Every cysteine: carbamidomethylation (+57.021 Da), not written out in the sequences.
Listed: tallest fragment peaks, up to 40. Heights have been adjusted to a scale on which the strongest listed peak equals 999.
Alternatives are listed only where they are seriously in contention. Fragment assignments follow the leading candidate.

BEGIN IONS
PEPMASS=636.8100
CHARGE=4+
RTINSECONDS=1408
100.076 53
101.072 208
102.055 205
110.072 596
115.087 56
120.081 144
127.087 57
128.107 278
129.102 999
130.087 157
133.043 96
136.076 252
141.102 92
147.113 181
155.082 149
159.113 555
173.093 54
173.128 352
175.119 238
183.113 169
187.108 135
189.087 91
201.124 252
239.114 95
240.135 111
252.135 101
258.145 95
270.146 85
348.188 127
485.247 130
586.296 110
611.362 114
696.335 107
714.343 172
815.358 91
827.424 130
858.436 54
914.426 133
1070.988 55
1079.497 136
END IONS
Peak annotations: y1 +K = 147.113 | y3 +NS = 348.188 | y4 +H = 485.247 | y5 +T = 586.296 | y6 +Q = 714.343 | y7 +L = 827.424 | y15^2 = 914.426 | y18^2 +SDQ = 1079.497 | b2 +VT = 201.124 | y1-H2O = 129.102 | y1-NH3 = 130.087 | y6-H2O = 696.335 | y18-NH3^2 = 1070.988 | b2-H2O = 183.113 | b3-H2O = 270.146 | a2 = 173.128 | int. SV-CO = 159.113 | int. SV = 187.108 | int. TS = 189.087 | int. TH = 239.114 | imm. Q = 101.072 | imm. E = 102.055 | imm. H = 110.072 | imm. C(cam) = 133.043
Proposed peptides:
#1 VTSVSDQNDRVVECQLQTHNSK, 0.90
Chemical formula: C102H170N34O40S
Calculated mass: 2543.2034 Da
Mass error: +2.9 ppm
Protein match: Serine/threonine-protein kinase WNK4 (WNK4, Q96J92)
Protein positions: 678-699
Order taken from the database: V1-T2, S3-V4, S5-Q7, N8-Q15, N20-S21

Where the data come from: The analysed material came from Homo sapiens. Sample conditions: material: primary fibroblasts; treatment: interleukin 1-beta; extract: cytoplasmic fraction; method: Q Exactive, data-dependent, label-free. Cleavage enzyme: trypsin. Fragmentation = HCD.